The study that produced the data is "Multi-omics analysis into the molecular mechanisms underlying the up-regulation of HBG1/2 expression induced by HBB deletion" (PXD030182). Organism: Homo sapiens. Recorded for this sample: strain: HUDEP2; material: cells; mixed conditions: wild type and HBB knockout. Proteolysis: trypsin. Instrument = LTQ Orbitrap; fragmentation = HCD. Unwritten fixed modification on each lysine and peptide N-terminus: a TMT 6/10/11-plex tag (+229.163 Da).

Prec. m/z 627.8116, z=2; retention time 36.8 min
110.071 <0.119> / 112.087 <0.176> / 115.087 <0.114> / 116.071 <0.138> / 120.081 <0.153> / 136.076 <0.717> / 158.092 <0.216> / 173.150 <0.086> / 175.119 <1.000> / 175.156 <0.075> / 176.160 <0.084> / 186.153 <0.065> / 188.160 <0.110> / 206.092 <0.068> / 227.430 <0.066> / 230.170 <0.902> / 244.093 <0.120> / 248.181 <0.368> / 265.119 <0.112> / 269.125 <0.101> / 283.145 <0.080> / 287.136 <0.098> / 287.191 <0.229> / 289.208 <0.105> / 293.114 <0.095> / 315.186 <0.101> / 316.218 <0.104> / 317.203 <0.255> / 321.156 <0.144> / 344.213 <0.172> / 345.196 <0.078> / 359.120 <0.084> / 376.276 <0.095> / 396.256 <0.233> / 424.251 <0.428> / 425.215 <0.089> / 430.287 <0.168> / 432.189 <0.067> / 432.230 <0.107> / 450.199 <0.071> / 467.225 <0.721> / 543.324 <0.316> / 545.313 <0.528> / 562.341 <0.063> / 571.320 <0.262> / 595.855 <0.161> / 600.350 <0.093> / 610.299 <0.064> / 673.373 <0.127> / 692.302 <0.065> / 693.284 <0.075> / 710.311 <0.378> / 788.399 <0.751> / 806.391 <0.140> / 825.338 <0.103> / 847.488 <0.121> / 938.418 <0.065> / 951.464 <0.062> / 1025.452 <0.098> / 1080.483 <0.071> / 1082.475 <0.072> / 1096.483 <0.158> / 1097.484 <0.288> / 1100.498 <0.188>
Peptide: SIDQDYER
Assignment confidence: 99%
Mods: only the fixed ones; Chemical formula: C50[13C]4H84N13[15N]O20; Calculated monoisotopic mass: 1253.6091 Da; Mass error: -0.3 ppm; Share of listed intensity explained: 56%; Backbone bonds with an ion: 7 of 7; From protein: Tight junction protein 2 (TJP2, Q9UDY2); Residues: 244-251; Neutral mass: 1253.609 Da; Order not shown by the fragments: none
Assignments: 112.087: imm(R-NH3), 136.076: imm(Y), 158.092: y1-NH3, 175.119: y1, 230.170: whole tag, 244.093: internal-DQ, 265.119: internal-YE-CO, 287.136: y2-NH3, 289.208: a1, 293.114: internal-YE, 317.203: b1, 359.120: internal-DQD, 430.287: b2, 450.199: y3-NH3, 467.225: y3, 545.313: b3, 673.373: b4, 692.302: y5-H2O, 693.284: y5-NH3, 710.311: y5, 788.399: b5, 825.338: y6, 938.418: y7, 951.464: b6